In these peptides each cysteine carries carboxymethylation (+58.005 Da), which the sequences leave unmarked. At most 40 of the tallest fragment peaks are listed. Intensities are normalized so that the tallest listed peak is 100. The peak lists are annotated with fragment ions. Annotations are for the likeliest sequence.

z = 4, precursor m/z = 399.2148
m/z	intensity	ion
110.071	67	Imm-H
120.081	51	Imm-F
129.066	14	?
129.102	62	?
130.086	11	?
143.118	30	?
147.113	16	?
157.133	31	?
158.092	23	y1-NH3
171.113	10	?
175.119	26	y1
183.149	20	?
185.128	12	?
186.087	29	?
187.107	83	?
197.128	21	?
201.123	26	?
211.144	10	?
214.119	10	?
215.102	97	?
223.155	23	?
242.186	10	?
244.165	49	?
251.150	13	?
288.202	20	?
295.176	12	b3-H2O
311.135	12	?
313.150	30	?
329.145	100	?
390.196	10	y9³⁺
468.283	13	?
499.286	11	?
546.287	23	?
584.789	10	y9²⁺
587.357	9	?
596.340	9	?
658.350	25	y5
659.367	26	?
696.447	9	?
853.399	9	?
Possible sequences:
- QLALPEHFPEKER - 0.90
Modified residues: none | Monoisotopic mass: 1592.8311 Da | Precursor mass error: -0.6 ppm | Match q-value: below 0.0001 | Precursor neutral mass: 1592.830 Da | Order not fixed by the main ion series: Q1-L4, P5-F8, P9-E12

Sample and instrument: The study's record names Callithrix jacchus and Mus musculus. Sample details: health: normal; time: adult; extract: postsynaptic density fraction. Digestion was done with trypsin. Measured on Q Exactive HF-X (HCD).